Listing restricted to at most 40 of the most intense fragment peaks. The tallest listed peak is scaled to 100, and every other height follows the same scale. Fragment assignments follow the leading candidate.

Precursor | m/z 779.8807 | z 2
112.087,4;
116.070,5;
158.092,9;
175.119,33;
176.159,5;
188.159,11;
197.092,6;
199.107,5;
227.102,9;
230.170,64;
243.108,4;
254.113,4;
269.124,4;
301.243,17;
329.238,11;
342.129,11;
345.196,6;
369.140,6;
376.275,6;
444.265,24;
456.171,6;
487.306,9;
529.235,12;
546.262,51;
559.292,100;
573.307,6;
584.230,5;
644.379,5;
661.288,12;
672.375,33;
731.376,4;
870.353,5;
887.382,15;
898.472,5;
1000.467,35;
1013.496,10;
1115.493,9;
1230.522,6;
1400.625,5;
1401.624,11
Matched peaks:
m/z 175.119: y1 +R
m/z 546.262: y4 +NQE
m/z 661.288: y5 +D
m/z 887.382: y7 +PE
m/z 1000.467: y8 +L
m/z 1115.493: y9 +D
m/z 1230.522: y10 +D
m/z 329.238: b1 +(+229.16)-V
m/z 444.265: b2 +D
m/z 559.292: b3 +D
m/z 672.375: b4 +L
m/z 898.472: b6 +PE
m/z 1013.496: b7 +D
m/z 158.092: y1-NH3
m/z 529.235: y4-NH3
m/z 870.353: y7-NH3
m/z 301.243: a1
m/z 644.379: a4
m/z 199.107: internal-PE-CO
m/z 227.102: internal-PE
m/z 243.108: internal-NQ
m/z 342.129: internal-PED
m/z 456.171: internal-PEDN
m/z 584.230: internal-PEDNQ
m/z 112.087: imm(R-NH3)
m/z 230.170: tag ion
Candidate: (+229.16)-VDDLPEDNQER
Certainty: confident, 99%
Formula: C61[13C]4H104N17[15N]O26
Theoretical neutral mass: 1557.7474 Da
Precursor mass error: -0.3 ppm
Share of listed intensity explained: 85%
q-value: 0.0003
Observed mass: 1557.747 Da

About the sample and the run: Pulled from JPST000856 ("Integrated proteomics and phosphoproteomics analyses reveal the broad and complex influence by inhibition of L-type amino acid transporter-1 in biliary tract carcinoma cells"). The sample originates from Homo sapiens. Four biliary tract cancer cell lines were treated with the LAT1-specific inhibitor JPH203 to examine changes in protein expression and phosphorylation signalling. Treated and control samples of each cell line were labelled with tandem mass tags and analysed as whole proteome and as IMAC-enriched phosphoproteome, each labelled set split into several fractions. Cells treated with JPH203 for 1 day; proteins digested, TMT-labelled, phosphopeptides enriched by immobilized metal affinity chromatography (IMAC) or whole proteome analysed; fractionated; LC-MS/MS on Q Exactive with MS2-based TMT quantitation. Sample details: strain: KKU-213; material: biliary tract cancer cells; extract: whole proteome. Protease: trypsin. Data acquired on Q Exactive.